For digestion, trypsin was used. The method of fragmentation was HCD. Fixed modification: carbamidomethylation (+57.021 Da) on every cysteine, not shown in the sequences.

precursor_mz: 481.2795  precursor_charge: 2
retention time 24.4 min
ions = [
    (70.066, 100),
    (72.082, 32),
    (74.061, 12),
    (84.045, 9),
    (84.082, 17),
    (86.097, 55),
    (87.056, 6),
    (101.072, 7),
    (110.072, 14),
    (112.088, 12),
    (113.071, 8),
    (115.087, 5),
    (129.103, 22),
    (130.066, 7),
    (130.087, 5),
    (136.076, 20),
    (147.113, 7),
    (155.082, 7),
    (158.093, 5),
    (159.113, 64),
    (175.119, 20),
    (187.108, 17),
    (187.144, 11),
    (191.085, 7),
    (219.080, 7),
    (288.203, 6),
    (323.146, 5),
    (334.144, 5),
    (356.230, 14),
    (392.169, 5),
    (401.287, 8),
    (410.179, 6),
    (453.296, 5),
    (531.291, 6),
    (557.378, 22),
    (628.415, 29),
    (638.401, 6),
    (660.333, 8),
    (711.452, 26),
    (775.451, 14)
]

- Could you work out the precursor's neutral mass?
  Neutral mass = 2 × (m/z − 1.00728) = 960.544 Da.

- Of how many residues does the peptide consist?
  Residue count: 9.

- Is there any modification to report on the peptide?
  Yes; oxidation on M3.

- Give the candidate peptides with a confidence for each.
  SVM[Oxidation]AGVIIR [very strong, 99%]

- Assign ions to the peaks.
  159.11,a2
86.10,imm(L/I)
72.08,imm(V)
628.42,y6
711.45,y7-CH4SO
557.38,y5
175.12,y1
187.11,b2
775.45,y7
112.09,imm(R-NH3)
401.29,y3
219.08,internal M[Oxidation]A
191.09,internal M[Oxidation]A-CO
288.20,y2
334.14,b3
158.09,y1-NH3